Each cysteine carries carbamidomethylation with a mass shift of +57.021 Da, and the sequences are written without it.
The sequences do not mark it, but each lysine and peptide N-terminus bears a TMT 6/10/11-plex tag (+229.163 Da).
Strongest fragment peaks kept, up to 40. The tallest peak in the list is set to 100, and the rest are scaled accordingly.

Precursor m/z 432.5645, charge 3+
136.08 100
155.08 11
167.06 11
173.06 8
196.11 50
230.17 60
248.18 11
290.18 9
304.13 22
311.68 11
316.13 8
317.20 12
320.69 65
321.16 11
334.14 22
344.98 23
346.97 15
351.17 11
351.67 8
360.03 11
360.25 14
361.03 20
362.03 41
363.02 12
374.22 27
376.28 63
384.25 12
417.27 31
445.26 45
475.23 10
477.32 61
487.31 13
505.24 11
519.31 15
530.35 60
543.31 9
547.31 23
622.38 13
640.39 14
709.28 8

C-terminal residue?
K (lysine).

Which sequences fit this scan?
SGAGS(ph)PPGK
Confidence: secure, 99%

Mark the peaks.
y1 = 376.28 | y3 = 530.35 | b1 = 317.20 | b2 = 374.22 | b3 = 445.26 | a3 = 417.27 | cleaved tag = 230.17

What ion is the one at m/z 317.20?
The peak at m/z 317.20 comes from b1, that is, the first residue (S), charge 1+.

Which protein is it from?
Serine/arginine repetitive matrix protein 2 (Srrm2, Q8BTI8), residues 1175 to 1183.

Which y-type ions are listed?
y1 and y3.